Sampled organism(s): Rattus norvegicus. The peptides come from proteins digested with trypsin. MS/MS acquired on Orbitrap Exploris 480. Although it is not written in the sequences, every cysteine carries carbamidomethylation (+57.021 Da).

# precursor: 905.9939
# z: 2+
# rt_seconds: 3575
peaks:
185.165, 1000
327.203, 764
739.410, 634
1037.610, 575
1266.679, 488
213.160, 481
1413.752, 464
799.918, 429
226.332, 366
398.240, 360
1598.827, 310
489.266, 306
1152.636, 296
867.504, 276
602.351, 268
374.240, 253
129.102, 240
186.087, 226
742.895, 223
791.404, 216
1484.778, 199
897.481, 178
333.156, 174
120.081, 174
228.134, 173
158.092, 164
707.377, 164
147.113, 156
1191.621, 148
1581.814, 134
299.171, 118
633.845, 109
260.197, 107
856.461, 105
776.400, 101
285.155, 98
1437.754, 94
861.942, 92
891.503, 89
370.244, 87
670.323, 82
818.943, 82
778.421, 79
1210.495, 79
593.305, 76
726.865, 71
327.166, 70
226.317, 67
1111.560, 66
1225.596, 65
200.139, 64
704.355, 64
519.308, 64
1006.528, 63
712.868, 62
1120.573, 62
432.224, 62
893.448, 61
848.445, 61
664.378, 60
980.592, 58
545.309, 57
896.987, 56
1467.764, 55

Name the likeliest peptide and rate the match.
VINAFNDGLKHLDNLK - 99%

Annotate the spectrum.
120.081 [imm F]; 129.102 [y1-H2O]; 147.113 [y1]; 158.092 [NA-CO internal]; 185.165 [a2]; 186.087 [NA internal]; 200.139 [IN-CO internal]; 213.160 [b2]; 228.134 [IN internal]; 260.197 [y2]; 299.171 [INA internal]; 327.203 [b3]; 333.156 [NAF internal]; 370.244 [a4]; 374.240 [y3]; 398.240 [b4]; 489.266 [y4]; 519.308 [y9 2+]; 545.309 [b5]; 602.351 [y5]; 633.845 [y11 2+]; 707.377 [y12 2+]; 739.410 [y6]; 742.895 [y13 2+]; 776.400 [b14 2+]; 791.404 [y14-NH3 2+]; 799.918 [y14 2+]; 856.461 [y15 2+]; 867.504 [y7]; 896.987 [parent-H2O 2+]; 897.481 [parent-NH3 2+]; 980.592 [y8]; 1037.610 [y9]; 1152.636 [y10]; 1191.621 [b11-H2O]; 1266.679 [y11]; 1413.752 [y12]; 1437.754 [b13]; 1467.764 [y13-NH3]; 1484.778 [y13]; 1581.814 [y14-NH3]; 1598.827 [y14]

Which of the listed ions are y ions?
y1, y2, y3, y4, y5, y6, y7, y8, y9, y10, y11, y12, y13, y14 and y15.

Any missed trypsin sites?
1 altogether: after K10.